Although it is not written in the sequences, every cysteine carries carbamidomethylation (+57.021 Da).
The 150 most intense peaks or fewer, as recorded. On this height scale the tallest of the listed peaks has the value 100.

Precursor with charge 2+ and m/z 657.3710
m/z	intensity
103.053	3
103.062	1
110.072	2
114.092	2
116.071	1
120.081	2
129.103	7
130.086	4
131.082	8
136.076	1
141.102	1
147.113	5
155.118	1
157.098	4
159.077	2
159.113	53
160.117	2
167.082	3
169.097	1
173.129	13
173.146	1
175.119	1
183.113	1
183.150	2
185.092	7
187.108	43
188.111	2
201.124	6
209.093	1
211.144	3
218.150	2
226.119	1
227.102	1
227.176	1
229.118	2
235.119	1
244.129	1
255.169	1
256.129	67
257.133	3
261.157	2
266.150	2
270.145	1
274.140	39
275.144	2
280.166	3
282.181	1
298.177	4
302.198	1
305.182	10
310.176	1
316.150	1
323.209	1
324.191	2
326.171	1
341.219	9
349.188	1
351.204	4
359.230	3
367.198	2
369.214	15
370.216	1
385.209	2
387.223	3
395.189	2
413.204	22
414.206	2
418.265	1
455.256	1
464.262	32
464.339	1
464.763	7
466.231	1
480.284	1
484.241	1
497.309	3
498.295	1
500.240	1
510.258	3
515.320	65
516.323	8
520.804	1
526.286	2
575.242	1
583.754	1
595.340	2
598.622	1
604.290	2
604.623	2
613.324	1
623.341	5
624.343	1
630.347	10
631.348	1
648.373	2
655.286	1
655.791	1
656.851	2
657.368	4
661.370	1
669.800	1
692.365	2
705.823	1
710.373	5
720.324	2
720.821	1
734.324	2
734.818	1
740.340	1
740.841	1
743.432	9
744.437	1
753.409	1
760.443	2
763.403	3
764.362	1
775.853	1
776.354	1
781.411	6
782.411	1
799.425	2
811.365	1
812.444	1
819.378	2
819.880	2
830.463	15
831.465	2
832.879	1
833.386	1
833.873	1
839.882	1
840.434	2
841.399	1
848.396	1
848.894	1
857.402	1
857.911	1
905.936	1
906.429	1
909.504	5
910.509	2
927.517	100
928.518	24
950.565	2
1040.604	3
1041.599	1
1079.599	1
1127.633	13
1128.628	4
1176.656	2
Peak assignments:
147.113 → y1
218.150 → y2
305.182 → y3
418.265 → y4
515.320 → y5
630.347 → y6
743.432 → y7
830.463 → y8
927.517 → y9
464.262 → y9^2
1040.604 → y10
520.804 → y10^2
1127.633 → y11
187.108 → b2
274.140 → b3
387.223 → b4
799.425 → b8
129.103 → y1-H2O
130.086 → y1-NH3
201.124 → y2-NH3
497.309 → y5-H2O
498.295 → y5-NH3
613.324 → y6-NH3
909.504 → y9-H2O
455.256 → y9-H2O^2
169.097 → b2-H2O
256.129 → b3-H2O
369.214 → b4-H2O
781.411 → b8-H2O
159.113 → a2
359.230 → a4
657.368 → parent^2
131.082 → SA-CO internal
157.098 → PS-CO internal
159.077 → SA internal
167.082 → PS-H2O internal
183.150 → LP-CO internal
185.092 → PS internal
211.144 → LP internal
229.118 → LD internal
280.166 → SLP-H2O internal
298.177 → SLP internal
316.150 → SLD internal
326.171 → LDP internal
385.209 → SLPS internal
413.204 → PSLD internal
510.258 → PSLDP internal
623.341 → PSLDPI internal
160.117 → a2 M+1
188.111 → b2 M+1
257.133 → b3-H2O M+1
275.144 → b3 M+1
370.216 → b4-H2O M+1
414.206 → PSLD internal M+1
464.763 → y9^2 M+1
516.323 → y5 M+1
624.343 → PSLDPI internal M+1
631.348 → y6 M+1
744.437 → y7 M+1
782.411 → b8-H2O M+1
831.465 → y8 M+1
910.509 → y9-H2O M+1
928.518 → y9 M+1
1041.599 → y10 M+1
1128.628 → y11 M+1
Ranking: {"SVSLPSLDPISAK": "99%"}
Error: +2.7 ppm; Order taken from the database: S1-V2

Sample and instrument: The sample analysed here came from Ursus arctos arctos. Sample details: material: blood plasma (EDTA); extract: 50K MWCO filter permeate. The protease used was trypsin. Acquired on Q Exactive HF with HCD.